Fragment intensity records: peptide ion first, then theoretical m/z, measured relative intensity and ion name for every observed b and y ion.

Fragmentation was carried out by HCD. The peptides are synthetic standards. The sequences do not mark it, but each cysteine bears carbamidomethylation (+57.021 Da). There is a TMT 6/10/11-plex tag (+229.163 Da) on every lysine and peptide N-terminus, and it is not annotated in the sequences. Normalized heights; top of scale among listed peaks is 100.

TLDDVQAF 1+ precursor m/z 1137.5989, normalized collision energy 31
(331.218,10) b1
(444.302,8) b2
(559.329,28) b3
(674.356,100) b4
(773.424,30) b5
(901.483,44) b6
(972.520,19) b7

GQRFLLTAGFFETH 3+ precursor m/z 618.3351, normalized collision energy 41
(156.077,100) y1
(257.124,18) y2
(286.179,5) b3++
(287.192,2) b1
(359.714,3) b4++
(386.167,1) y3
(415.250,2) b2
(416.256,4) b5++
(472.798,4) b6++
(523.321,11) b7++
(558.840,12) b8++
(571.351,3) b3
(587.351,58) b9++
(660.885,29) b10++
(718.420,1) b4
(734.419,8) b11++
(798.940,6) b12++
(831.504,2) b5
(944.588,2) b6
(1116.673,1) b8
(1173.694,13) b9
(1320.763,4) b10

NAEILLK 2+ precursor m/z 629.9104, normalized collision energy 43
(344.213,45) b1
(376.276,53) y1
(415.250,16) b2
(489.360,33) y2
(544.293,100) b3
(602.444,27) y3
(657.377,49) b4
(715.528,11) y4
(770.461,41) b5
(883.545,12) b6
(915.608,11) y6

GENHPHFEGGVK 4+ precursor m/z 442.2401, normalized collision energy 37
(238.176,1) y2++
(287.192,1) b1
(301.154,2) b6+++
(334.172,11) b4++
(376.276,100) y1
(382.698,3) b5++
(393.191,2) b8+++
(412.198,3) b9+++
(416.234,6) b2
(451.228,35) b6++
(475.344,8) y2
(501.782,2) y7++
(524.762,7) b7++
(530.277,20) b3
(532.366,5) y3
(589.283,6) b8++
(589.387,11) y4
(617.794,9) b9++
(646.305,10) b10++
(667.336,41) b4
(718.430,2) y5
(764.389,2) b5
(865.498,1) y6
(901.448,1) b6

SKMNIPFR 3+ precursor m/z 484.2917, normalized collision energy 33
(175.119,60) y1
(317.202,4) b1
(322.187,2) y2
(337.734,10) b2++
(419.240,17) y3
(460.275,100) b4++
(516.817,99) b5++
(532.324,5) y4
(565.344,8) b6++
(567.836,5) y7++
(638.878,26) b7++
(646.367,5) y5
(777.408,3) y6
(919.544,2) b4
(1032.628,1) b5

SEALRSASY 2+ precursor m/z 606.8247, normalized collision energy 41
(182.081,31) y1
(269.113,29) y2
(317.202,15) b1
(393.737,33) b5++
(437.253,10) b6++
(446.245,44) b2
(472.772,7) b7++
(516.288,26) b8++
(517.282,100) b3
(583.283,6) y5
(630.366,44) b4
(696.367,5) y6
(767.405,20) y7
(786.467,1) b5
(896.447,10) y8